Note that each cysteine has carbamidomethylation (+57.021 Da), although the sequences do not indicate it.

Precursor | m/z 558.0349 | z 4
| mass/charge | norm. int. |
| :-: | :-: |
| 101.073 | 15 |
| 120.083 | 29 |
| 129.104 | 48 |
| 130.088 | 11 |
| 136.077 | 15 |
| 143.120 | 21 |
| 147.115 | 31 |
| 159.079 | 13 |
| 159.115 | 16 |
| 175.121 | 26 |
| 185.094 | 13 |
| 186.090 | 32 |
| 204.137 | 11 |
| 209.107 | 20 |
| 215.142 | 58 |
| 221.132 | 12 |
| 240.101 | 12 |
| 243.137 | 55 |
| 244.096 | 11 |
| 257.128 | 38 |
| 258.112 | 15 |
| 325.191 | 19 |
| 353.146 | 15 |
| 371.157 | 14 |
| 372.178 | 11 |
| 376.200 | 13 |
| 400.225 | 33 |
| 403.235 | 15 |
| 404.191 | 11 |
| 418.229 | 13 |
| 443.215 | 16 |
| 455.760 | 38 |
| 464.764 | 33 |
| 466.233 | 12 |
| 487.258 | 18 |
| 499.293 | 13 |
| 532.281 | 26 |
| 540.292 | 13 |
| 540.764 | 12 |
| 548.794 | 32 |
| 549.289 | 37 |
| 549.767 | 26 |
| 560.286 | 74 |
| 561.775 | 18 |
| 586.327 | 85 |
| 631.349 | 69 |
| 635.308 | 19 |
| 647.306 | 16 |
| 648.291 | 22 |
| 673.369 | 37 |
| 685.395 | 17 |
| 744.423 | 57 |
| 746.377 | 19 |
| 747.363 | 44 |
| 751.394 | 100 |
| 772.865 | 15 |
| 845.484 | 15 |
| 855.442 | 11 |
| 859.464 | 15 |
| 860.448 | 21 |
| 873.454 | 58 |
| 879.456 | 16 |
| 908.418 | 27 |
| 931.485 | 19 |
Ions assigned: 175.121 y1+; 751.394 y6+; 376.200 y6++; 879.456 y7+; 561.775 y9++; 635.308 y10++; 772.865 y13++; 487.258 b5+; 586.327 b6+; 685.395 b7+; 859.464 b9+; 159.115 a2+; 400.225 internal VKGD; 101.073 immonium Q; 120.083 immonium F
Peptide: SVKGDVVSSTFDQQPENHVR
How sure: 0.90
Modifications: none; Chemical formula: C94H149N29O34; Calculated monoisotopic mass: 2228.0822 Da; Intensity explained: 26%; Backbone bonds with an ion: 9 of 19; Species: Carnobacterium maltaromaticum; Order taken from the database: S1-D5, D12-Q13, P15-V19

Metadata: Recorded for this sample: material: bacterial cells; medium: meat simulation medium; time: exponential growth phase. Protease: trypsin. Instrument: Q Exactive HF-X; fragmentation: HCD.